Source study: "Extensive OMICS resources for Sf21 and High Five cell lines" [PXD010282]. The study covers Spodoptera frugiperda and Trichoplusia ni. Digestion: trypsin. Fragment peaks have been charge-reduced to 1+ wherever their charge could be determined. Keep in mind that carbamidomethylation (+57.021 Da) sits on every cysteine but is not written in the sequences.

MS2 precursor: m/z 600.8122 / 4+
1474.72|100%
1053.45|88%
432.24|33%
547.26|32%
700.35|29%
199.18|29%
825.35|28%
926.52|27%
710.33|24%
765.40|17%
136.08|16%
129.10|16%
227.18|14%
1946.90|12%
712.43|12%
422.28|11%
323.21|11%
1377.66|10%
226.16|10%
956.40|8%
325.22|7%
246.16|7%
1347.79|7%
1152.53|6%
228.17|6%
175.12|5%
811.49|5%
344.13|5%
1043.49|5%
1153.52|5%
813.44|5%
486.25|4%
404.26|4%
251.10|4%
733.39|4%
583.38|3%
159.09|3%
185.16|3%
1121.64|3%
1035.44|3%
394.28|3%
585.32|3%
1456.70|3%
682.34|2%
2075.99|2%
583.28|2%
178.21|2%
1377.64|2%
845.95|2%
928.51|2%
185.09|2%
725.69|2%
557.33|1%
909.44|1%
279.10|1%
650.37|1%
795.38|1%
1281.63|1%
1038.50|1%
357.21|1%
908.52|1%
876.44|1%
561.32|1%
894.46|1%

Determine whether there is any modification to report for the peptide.
None.

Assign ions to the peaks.
y1 = 175.12; y2 = 246.16; y3 = 432.24; y4 = 547.26; y5 = 710.33; y6 = 825.35; y7 = 956.40; y8 = 1053.45; y9 = 1152.53; y11 = 1377.66; y12 = 1474.72; y13^2 = 795.38; y15^2 = 909.44; y16 = 1946.90; b2 = 227.18; b5 = 583.38; b6 = 712.43; b7 = 811.49; b8 = 926.52; b12 = 1347.79; b15^2 = 845.95; y8-18 = 1035.44; y12-18 = 1456.70; b8-18 = 908.52; a2 = 199.18; PK internal = 226.16; VK internal = 228.17; DY-28 internal = 251.10; DY internal = 279.10; PPK internal = 323.21; PKV internal = 325.22; PMD internal = 344.13; VKE internal = 357.21; PPKV internal = 422.28; PPKVPM internal = 650.37; imm(Y) = 136.08; imm(W) = 159.09

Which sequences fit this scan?
IIVKEEVDPPKVPMDYDWAR
Confidence: confident, 99%

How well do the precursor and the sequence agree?
Error in ppm: +0.1 (calculated m/z 600.8122).

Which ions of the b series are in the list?
b2, b5, b6, b7, b8, b12 and b15.

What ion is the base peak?
That's y12 at m/z 1474.72, in other words the last 12 residues (PPKVPMDYDWAR), charge 1+.